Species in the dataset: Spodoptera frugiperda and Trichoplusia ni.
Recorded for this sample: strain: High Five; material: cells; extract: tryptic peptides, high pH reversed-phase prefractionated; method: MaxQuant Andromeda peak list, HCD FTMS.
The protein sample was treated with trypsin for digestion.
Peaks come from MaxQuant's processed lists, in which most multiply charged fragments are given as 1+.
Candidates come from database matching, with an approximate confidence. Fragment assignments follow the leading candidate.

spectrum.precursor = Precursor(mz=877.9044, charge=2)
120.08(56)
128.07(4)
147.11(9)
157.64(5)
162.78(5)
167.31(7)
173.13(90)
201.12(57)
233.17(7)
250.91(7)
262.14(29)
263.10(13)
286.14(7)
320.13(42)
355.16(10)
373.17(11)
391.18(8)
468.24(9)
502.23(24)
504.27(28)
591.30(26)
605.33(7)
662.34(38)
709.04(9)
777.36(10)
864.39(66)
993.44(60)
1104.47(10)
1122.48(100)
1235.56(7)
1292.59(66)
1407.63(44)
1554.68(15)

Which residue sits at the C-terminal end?
Lysine (K)

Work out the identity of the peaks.
120.08 [immonium F], 147.11 [y1], 173.13 [a2], 201.12 [b2], 262.14 [y2], 263.10 [internal FD], 320.13 [internal FDG], 373.17 [y3-H2O], 391.18 [y3], 502.23 [b5-H2O], 504.27 [y4], 591.30 [y5], 662.34 [y6], 777.36 [y7], 864.39 [y8], 993.44 [y9], 1104.47 [y10-H2O], 1122.48 [y10], 1235.56 [y11], 1292.59 [y12], 1407.63 [y13], 1554.68 [y14]

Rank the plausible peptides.
#1 SLFDGLEESDASLEDK 99%

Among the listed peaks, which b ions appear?
b2.

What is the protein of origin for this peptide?
Nuclear pore complex protein Nup98-Nup96 (LOC118280944, A0A9R0F2A6, Spodoptera frugiperda), residues 616 to 631; it is shared, with other genes numbering 2.

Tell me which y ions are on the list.
y1, y2, y3, y4, y5, y6, y7, y8, y9, y10, y11, y12, y13 and y14.